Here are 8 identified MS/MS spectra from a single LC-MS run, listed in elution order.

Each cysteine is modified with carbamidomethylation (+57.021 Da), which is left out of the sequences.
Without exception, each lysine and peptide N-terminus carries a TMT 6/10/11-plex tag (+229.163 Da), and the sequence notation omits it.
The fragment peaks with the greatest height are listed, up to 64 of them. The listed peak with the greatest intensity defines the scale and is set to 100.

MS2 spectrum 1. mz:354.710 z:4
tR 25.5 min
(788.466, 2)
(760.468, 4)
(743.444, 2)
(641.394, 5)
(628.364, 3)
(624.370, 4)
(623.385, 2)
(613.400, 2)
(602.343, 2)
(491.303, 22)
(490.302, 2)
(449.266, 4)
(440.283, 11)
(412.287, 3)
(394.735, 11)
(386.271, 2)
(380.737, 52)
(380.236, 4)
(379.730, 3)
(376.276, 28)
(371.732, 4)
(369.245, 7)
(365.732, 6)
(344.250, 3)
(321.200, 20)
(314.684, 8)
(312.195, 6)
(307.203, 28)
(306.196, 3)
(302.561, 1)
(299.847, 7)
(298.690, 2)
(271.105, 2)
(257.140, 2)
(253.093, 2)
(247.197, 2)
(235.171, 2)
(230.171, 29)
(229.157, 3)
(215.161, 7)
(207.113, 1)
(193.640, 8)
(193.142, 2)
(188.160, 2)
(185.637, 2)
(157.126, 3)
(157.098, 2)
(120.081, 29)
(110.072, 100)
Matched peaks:
* 376.276 = y_1 +K
* 491.303 = y_2 +D
* 628.364 = y_3 +H
* 314.684 = y_3(2+)
* 386.271 = b_1 +R
* 193.640 = b_1(2+)
* 229.157 = b_2(2+) +A
* 641.394 = b_4 +PS
* 321.200 = b_4(2+)
* 788.466 = b_5 +F
* 394.735 = b_5(2+)
* 440.283 = b_2-NH3
* 623.385 = b_4-H2O
* 624.370 = b_4-NH3
* 312.195 = b_4-H2O(2+)
* 613.400 = a_4
* 760.468 = a_5
* 253.093 = internal HD
* 110.072 = immonium H
* 120.081 = immonium F
* 230.171 = whole tag
Interpretation: RAPSFHDK
Chance of being right: 99%
Molecular formula: C58[13C]8H104N16[15N]2O16 | Calculated monoisotopic mass: 1414.8087 Da | Share of listed intensity explained: 66% | Bond coverage: 6 of 7

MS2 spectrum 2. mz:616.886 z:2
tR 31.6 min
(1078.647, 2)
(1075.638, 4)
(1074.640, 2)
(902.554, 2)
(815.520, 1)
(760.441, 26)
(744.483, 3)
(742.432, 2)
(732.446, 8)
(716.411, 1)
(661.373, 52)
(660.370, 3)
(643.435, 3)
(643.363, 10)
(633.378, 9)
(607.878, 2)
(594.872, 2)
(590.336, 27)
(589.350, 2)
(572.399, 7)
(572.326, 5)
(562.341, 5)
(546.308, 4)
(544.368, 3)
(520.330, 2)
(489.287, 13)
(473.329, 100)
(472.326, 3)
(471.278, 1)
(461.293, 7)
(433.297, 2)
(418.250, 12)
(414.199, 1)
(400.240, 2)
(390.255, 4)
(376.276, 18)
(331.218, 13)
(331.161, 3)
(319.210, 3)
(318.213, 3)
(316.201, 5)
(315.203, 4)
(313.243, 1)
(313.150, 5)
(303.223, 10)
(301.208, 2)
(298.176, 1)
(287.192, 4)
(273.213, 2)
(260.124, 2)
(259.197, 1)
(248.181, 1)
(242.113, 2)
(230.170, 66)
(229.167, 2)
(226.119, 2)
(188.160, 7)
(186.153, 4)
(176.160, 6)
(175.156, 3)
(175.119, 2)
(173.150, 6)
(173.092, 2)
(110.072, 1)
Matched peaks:
* 376.276 = y_1 +K
* 473.329 = y_2 +P
* 572.399 = y_3 +V
* 643.435 = y_4 +A
* 744.483 = y_5 +T
* 815.520 = y_6 +A
* 902.554 = y_7 +S
* 331.218 = b_1 +T
* 418.250 = b_2 +S
* 489.287 = b_3 +A
* 590.336 = b_4 +T
* 661.373 = b_5 +A
* 760.441 = b_6 +V
* 400.240 = b_2-H2O
* 471.278 = b_3-H2O
* 572.326 = b_4-H2O
* 643.363 = b_5-H2O
* 742.432 = b_6-H2O
* 303.223 = a_1
* 390.255 = a_2
* 461.293 = a_3
* 562.341 = a_4
* 633.378 = a_5
* 732.446 = a_6
* 607.878 = parent-H2O(2+)
* 173.092 = internal AT
* 242.113 = internal SAT-H2O
* 260.124 = internal SAT
* 331.161 = internal SATA
* 230.170 = whole tag
Interpretation: TSATAVPK
Chance of being right: 99%
Molecular formula: C49[13C]8H99N11[15N]2O16 | Calculated monoisotopic mass: 1231.7542 Da | Share of listed intensity explained: 81% | Bond coverage: 7 of 7

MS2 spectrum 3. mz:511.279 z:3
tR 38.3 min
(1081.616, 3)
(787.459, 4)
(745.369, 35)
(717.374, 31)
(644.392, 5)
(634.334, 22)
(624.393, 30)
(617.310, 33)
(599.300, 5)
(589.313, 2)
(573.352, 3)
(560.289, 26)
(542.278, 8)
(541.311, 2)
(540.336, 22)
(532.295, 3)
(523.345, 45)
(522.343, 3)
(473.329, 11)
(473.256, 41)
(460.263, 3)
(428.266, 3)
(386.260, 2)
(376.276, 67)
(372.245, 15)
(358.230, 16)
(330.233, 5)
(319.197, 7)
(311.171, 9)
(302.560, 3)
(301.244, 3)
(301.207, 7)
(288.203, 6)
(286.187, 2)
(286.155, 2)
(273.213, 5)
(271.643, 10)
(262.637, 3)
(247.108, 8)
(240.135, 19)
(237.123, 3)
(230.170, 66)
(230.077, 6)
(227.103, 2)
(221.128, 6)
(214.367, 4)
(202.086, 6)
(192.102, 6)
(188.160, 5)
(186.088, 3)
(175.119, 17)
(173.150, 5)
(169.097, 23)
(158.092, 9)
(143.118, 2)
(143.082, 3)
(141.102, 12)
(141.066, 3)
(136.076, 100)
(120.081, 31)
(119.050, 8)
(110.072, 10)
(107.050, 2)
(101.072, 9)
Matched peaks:
* 376.276 = y_1 +K
* 523.345 = y_2 +F
* 624.393 = y_3 +T
* 787.459 = y_4 +Y
* 358.230 = b_1 +Q
* 473.256 = b_2 +D
* 560.289 = b_3 +S
* 617.310 = b_4 +G
* 745.369 = b_5 +Q
* 542.278 = b_3-H2O
* 599.300 = b_4-H2O
* 330.233 = a_1
* 532.295 = a_3
* 589.313 = a_4
* 717.374 = a_5
* 158.092 = internal GQ-CO
* 186.088 = internal GQ
* 101.072 = immonium Q
* 120.081 = immonium F
* 136.076 = immonium Y
* 230.170 = whole tag
Interpretation: QDSGQYTFK
Chance of being right: 99%
Molecular formula: C63[13C]8H108N14[15N]2O21 | Calculated monoisotopic mass: 1530.8084 Da | Share of listed intensity explained: 65% | Bond coverage: 8 of 8

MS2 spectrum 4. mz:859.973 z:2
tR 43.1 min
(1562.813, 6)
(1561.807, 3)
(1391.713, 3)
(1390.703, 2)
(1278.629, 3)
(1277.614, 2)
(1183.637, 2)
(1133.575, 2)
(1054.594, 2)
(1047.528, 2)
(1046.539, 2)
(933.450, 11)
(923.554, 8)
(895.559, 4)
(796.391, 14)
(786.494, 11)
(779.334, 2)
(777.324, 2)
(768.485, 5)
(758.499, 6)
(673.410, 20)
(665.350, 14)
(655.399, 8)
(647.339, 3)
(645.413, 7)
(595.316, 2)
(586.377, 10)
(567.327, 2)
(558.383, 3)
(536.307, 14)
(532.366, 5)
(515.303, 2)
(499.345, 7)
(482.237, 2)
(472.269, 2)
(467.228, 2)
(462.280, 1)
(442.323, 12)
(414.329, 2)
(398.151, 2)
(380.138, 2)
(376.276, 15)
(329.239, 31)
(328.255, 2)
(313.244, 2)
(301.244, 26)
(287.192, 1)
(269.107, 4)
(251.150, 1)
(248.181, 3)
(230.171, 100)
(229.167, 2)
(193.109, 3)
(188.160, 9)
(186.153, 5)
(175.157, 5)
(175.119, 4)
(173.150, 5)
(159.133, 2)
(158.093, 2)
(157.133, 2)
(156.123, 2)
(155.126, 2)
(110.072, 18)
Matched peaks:
* 376.276 = y_1 +K
* 536.307 = y_2 +C
* 665.350 = y_3 +E
* 796.391 = y_4 +M
* 933.450 = y_5 +H
* 467.228 = y_5(2+)
* 1046.539 = y_6 +I
* 1133.575 = y_7 +S
* 1277.614 = y_9 +GS
* 1390.703 = y_10 +L
* 329.239 = b_1 +V
* 442.323 = b_2 +L
* 499.345 = b_3 +G
* 586.377 = b_4 +S
* 673.410 = b_5 +S
* 786.494 = b_6 +I
* 923.554 = b_7 +H
* 462.280 = b_7(2+)
* 1054.594 = b_8 +M
* 1183.637 = b_9 +E
* 647.339 = y_3-H2O
* 655.399 = b_5-H2O
* 768.485 = b_6-H2O
* 301.244 = a_1
* 414.329 = a_2
* 558.383 = a_4
* 645.413 = a_5
* 758.499 = a_6
* 895.559 = a_7
* 251.150 = internal IH
* 269.107 = internal HM
* 380.138 = internal HME-H2O
* 398.151 = internal HME
* 110.072 = immonium H
* 230.171 = whole tag
* 1391.713 = y_10 isotope
Interpretation: VLGSSIHMECK
Chance of being right: 99%
Molecular formula: C68[13C]8H129N17[15N]2O21S2 | Calculated monoisotopic mass: 1717.9261 Da | Share of listed intensity explained: 82% | Bond coverage: 10 of 10

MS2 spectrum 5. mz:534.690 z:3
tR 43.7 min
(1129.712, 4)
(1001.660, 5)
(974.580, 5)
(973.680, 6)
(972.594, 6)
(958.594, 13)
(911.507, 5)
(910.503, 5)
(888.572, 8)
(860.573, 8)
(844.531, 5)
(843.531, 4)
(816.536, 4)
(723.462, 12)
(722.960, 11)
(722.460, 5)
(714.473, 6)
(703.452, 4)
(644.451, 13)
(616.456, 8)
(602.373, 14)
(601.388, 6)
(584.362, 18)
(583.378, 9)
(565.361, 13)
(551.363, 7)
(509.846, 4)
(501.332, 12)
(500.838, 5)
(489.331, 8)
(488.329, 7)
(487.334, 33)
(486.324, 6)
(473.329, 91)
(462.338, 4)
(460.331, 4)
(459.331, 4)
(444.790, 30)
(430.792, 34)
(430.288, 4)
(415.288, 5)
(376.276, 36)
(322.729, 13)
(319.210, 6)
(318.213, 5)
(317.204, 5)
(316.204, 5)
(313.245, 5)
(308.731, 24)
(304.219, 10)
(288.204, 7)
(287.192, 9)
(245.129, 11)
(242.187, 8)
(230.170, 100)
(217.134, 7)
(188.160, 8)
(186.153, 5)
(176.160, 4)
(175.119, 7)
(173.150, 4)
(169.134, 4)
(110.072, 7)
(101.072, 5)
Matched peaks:
* 376.276 = y_1 +K
* 473.329 = y_2 +P
* 601.388 = y_3 +Q
* 714.473 = y_4 +I
* 958.594 = y_6 +PF
* 287.192 = b_1 +G
* 644.451 = b_2 +K
* 322.729 = b_2(2+)
* 888.572 = b_4 +PF
* 444.790 = b_4(2+)
* 1001.660 = b_5 +I
* 501.332 = b_5(2+)
* 1129.712 = b_6 +Q
* 565.361 = b_6(2+)
* 583.378 = y_3-H2O
* 584.362 = y_3-NH3
* 616.456 = a_2
* 860.573 = a_4
* 101.072 = immonium Q
* 230.170 = whole tag
Interpretation: GKPFIQPK
Chance of being right: 90%
Molecular formula: C68[13C]12H131N14[15N]3O16 | Calculated monoisotopic mass: 1601.0273 Da | Share of listed intensity explained: 54% | Bond coverage: 6 of 7

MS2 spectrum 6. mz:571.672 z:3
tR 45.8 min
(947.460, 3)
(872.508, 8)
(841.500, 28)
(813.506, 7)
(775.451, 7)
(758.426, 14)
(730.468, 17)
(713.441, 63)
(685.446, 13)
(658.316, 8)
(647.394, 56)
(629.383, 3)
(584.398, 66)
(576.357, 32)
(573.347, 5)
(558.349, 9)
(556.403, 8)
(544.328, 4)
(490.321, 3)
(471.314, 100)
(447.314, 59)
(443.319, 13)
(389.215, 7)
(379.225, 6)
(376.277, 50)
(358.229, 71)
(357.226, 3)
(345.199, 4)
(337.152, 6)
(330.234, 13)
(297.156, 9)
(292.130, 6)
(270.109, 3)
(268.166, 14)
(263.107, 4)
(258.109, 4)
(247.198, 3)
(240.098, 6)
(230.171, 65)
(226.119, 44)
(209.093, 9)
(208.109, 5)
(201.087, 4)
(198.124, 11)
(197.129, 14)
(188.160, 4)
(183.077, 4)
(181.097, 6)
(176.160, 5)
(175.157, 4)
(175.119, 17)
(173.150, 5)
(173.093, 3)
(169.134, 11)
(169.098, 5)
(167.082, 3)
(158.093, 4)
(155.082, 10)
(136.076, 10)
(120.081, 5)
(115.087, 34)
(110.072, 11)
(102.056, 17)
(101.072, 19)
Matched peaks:
* 376.277 = y_1 +K
* 447.314 = y_2 +A
* 576.357 = y_3 +E
* 647.394 = y_4 +A
* 775.451 = y_5 +Q
* 872.508 = y_6 +P
* 358.229 = b_1 +Q
* 471.314 = b_2 +L
* 584.398 = b_3 +L
* 713.441 = b_4 +E
* 841.500 = b_5 +Q
* 558.349 = y_3-H2O
* 629.383 = y_4-H2O
* 758.426 = y_5-NH3
* 379.225 = y_5-H2O(2+)
* 330.234 = a_1
* 443.319 = a_2
* 556.403 = a_3
* 685.446 = a_4
* 813.506 = a_5
* 173.093 = internal AE-CO
* 183.077 = internal AE-H2O
* 198.124 = internal QP-CO
* 201.087 = internal AE
* 226.119 = internal QP
* 240.098 = internal EQ-H2O
* 258.109 = internal EQ
* 297.156 = internal PQA
* 101.072 = immonium Q
* 102.056 = immonium E
* 230.171 = whole tag
Interpretation: QLLEQPQAEAK
Chance of being right: 99%
Molecular formula: C70[13C]8H131N17[15N]2O23 | Calculated monoisotopic mass: 1711.9874 Da | Share of listed intensity explained: 76% | Bond coverage: 10 of 10

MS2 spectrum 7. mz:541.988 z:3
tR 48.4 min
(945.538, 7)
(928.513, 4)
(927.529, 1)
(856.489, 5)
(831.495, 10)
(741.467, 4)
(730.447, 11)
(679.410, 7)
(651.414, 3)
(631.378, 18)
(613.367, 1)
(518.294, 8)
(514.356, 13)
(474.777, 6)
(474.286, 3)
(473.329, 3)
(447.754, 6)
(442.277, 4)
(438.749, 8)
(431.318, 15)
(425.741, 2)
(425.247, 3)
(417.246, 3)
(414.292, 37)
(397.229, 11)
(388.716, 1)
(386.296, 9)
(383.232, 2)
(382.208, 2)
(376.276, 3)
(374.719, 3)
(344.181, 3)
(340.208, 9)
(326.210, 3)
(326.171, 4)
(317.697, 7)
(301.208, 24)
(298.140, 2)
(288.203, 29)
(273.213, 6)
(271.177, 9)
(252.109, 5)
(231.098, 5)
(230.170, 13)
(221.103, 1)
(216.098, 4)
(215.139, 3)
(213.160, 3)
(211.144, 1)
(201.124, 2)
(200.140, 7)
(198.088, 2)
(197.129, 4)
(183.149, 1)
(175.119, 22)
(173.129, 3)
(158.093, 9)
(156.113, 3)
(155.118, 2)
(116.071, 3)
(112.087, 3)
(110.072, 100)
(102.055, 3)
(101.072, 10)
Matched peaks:
* 175.119 = y_1 +R
* 288.203 = y_2 +L
* 417.246 = y_3 +E
* 518.294 = y_4 +T
* 631.378 = y_5 +L
* 730.447 = y_6 +V
* 831.495 = y_7 +T
* 945.538 = y_8 +N
* 301.208 = b_1 +A
* 414.292 = b_2 +L
* 679.410 = b_4 +QH
* 340.208 = b_4(2+)
* 397.229 = b_5(2+) +N
* 447.754 = b_6(2+) +T
* 158.093 = y_1-NH3
* 271.177 = y_2-NH3
* 613.367 = y_5-H2O
* 927.529 = y_8-H2O
* 928.513 = y_8-NH3
* 388.716 = b_5-NH3(2+)
* 438.749 = b_6-H2O(2+)
* 273.213 = a_1
* 386.296 = a_2
* 514.356 = a_3
* 651.414 = a_4
* 173.129 = internal TV-CO
* 197.129 = internal LT-H2O
* 198.088 = internal NT-H2O
* 201.124 = internal TV
* 213.160 = internal VL
* 215.139 = internal LT
* 216.098 = internal NT
* 231.098 = internal TE
* 252.109 = internal HN
* 326.171 = internal LTE-H2O
* 344.181 = internal LTE
* 101.072 = immonium Q
* 102.055 = immonium E
* 110.072 = immonium H
* 112.087 = immonium R-NH3
* 230.170 = whole tag
Interpretation: ALQHNTVLTELR
Chance of being right: 99%
Molecular formula: C68[13C]4H123N20[15N]O21 | Calculated monoisotopic mass: 1622.9307 Da | Share of listed intensity explained: 83% | Bond coverage: 10 of 11

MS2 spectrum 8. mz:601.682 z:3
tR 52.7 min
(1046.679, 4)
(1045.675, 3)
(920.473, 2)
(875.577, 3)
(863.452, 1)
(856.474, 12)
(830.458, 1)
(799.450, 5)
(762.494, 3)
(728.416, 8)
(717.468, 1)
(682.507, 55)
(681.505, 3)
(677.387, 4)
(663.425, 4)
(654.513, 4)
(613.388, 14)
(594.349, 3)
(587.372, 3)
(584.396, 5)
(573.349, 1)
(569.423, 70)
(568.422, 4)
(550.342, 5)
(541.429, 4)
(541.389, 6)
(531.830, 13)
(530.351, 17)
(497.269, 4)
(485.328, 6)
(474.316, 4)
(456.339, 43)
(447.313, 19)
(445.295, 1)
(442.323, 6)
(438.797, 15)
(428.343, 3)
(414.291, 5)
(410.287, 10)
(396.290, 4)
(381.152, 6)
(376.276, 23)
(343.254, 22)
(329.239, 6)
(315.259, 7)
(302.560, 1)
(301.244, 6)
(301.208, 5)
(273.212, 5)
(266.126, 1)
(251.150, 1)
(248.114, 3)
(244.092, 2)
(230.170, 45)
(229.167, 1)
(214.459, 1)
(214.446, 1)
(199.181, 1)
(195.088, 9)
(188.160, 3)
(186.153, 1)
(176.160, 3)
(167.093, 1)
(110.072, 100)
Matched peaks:
* 376.276 = y_1 +K
* 447.313 = y_2 +A
* 594.349 = y_3 +M[Oxidation]
* 343.254 = b_1 +L
* 456.339 = b_2 +L
* 569.423 = b_3 +L
* 682.507 = b_4 +L
* 410.287 = b_5(2+) +H
* 438.797 = b_6(2+) +G
* 474.316 = b_7(2+) +A
* 531.830 = b_8(2+) +D
* 530.351 = y_3-CH4SO
* 677.387 = y_4-CH4SO
* 863.452 = y_6-CH4SO
* 920.473 = y_7-CH4SO
* 315.259 = a_1
* 428.343 = a_2
* 541.429 = a_3
* 654.513 = a_4
* 167.093 = internal HG-CO
* 195.088 = internal HG
* 244.092 = internal GAD
* 251.150 = internal LH
* 266.126 = internal HGA
* 381.152 = internal HGAD
* 110.072 = immonium H
* 230.170 = whole tag
Interpretation: LLLLHGADM[Oxidation]M[Oxidation]AK
Chance of being right: 99%
Molecular formula: C74[13C]8H141N17[15N]2O21S2 | Calculated monoisotopic mass: 1802.0200 Da | Share of listed intensity explained: 76% | Bond coverage: 11 of 11
Probable second peptide in the scan: VLVISSK (2+, m/z 602.41): b_2 442.323, b_3 541.389, y_3 550.342, y_4 663.425, y_5 762.494, y_6 875.577

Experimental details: Organism: Mus musculus. Sample conditions: material: skeletal muscle. Digest: trypsin. Mass spectrometer used: Q Exactive HF.